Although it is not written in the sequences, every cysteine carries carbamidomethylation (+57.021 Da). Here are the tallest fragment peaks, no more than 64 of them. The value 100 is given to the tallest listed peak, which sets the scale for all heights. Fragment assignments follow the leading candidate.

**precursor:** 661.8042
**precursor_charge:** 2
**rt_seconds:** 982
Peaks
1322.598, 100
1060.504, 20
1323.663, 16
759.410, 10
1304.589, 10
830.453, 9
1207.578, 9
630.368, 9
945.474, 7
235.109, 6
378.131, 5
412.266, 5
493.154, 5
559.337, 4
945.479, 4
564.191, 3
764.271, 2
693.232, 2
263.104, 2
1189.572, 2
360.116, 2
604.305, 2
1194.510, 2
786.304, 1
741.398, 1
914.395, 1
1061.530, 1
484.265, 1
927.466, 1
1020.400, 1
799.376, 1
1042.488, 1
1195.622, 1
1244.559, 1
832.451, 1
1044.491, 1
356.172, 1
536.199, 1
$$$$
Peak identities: parent at 1322.598 | y9 at 1060.504 | y6 at 759.410 | y7 at 830.453 | y10 at 1207.578 | y5 at 630.368 | a2 at 235.109 | b3 at 378.131 | y3 at 412.266 | b4 at 493.154 | y4 at 559.337 | y8 at 945.479 | b5 at 564.191 | b7 at 764.271 | b6 at 693.232 | b2 at 263.104 | y10-18 at 1189.572 | b3-18 at 360.116 | y6-18 at 741.398 | internal-AFHK at 484.265 | y8-18 at 927.466 | y9-18 at 1042.488 | internal-AFH at 356.172 | a5 at 536.199
Possible identities:
1. DFDDAEAFHKK (confidence 0.99)
Mods: none
Formula: C59H83N15O20
Calculated mass: 1321.5939 Da
Precursor error: -0.0 ppm
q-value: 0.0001
From protein: TonB-dependent receptor (CCNA_01021, A0A0H3C6A4)
Position in protein: 655-665
Protein's organism: Caulobacter vibrioides
Order taken from the database: H9-K11

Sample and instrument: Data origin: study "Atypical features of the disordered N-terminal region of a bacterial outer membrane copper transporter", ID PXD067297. Material from Caulobacter vibrioides NA1000 was analysed. Sample details: strain: NA1000; medium: PYE. Enzymatic digestion was performed using trypsin. Source instrument: timsTOF Pro.